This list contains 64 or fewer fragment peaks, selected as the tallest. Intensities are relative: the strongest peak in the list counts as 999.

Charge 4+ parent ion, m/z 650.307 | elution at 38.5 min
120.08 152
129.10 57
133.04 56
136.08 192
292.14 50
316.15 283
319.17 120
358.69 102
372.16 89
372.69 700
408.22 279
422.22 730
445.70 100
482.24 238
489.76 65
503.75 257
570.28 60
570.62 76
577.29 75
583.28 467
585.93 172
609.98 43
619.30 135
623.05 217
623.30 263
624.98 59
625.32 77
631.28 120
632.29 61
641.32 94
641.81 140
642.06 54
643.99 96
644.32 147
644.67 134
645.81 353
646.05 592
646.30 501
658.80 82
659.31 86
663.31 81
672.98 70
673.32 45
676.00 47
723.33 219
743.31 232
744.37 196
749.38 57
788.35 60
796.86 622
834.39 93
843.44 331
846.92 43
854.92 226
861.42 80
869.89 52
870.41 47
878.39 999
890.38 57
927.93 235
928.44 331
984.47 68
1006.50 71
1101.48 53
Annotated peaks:
120.08	immonium F
133.04	immonium C(cam)
136.08	immonium Y
292.14	y5^2
316.15	b6^2
319.17	y3
372.16	y6^2
372.69	b7^2
422.22	b8^2
445.70	y7^2
482.24	y4
503.75	b9^2
570.28	b15^3
570.62	b15^3 13C
577.29	b10^2
583.28	y5
585.93	y14^3
619.30	b16^3
631.28	b6
641.81	b11^2
645.81	prec-18^4
646.05	prec-17^4
646.30	prec-17^4 13C
658.80	y11^2
659.31	y11^2 13C
723.33	y12^2
743.31	y6
744.37	b7
749.38	b13^2
788.35	y13-17^2
796.86	y13^2
834.39	y21^3
843.44	b8
854.92	b15^2
869.89	y14-17^2
878.39	y14^2
890.38	y7
927.93	y15^2
928.44	y15^2 13C
984.47	y16^2
1006.50	b9
1101.48	y9
ID: PPSPHDLVYFEKSPNFC[+57.0215]TYSGR, high, 99%
PTMs: carbamidomethylation on C17
Theoretical neutral mass: 2597.2009 Da
Matched intensity: 82%
Bond coverage: 13 of 21
Measured neutral mass: 2597.199 Da
Stretches of unproven order: P2-D6, K12-S13, P14-N15, S20-R22

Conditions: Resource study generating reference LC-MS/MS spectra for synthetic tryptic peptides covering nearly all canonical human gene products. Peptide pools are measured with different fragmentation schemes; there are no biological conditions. Fragmentation | HCD. Source: synthetic peptides.